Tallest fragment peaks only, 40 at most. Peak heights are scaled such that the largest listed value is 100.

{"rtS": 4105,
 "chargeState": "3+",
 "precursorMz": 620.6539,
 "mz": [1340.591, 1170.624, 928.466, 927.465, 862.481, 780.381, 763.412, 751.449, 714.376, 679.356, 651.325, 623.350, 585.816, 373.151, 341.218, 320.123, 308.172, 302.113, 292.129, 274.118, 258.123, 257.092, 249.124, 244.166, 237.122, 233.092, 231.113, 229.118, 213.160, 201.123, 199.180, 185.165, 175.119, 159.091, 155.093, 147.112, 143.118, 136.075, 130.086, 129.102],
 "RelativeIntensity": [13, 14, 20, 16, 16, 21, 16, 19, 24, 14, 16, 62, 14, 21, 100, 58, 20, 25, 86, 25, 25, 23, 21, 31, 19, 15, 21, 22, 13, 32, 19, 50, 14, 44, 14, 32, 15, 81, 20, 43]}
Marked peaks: 129.102 y_1-H2O; 130.086 y_1-NH3; 136.075 imm Y; 147.112 y_1; 159.091 imm W; 244.166 y_2; 258.123 internal-AW; 292.129 a_2; 302.113 b_2-H2O; 320.123 b_2; 341.218 y_3; 585.816 y_10++; 623.350 y_6; 714.376 y_12++; 751.449 y_7; 862.481 y_8-NH3; 1170.624 y_10
ID: (ac)-NYLAWYQQKPGQPPK
Certainty: likely
Precursor neutral mass: 1858.940 Da

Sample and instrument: Organism of origin: Homo sapiens. The sample: material: wound fluid; clinical group: fingertip amputation wound; treatment: silicone finger cap. Proteins were cut into peptides with trypsin. Measured on Q Exactive HF.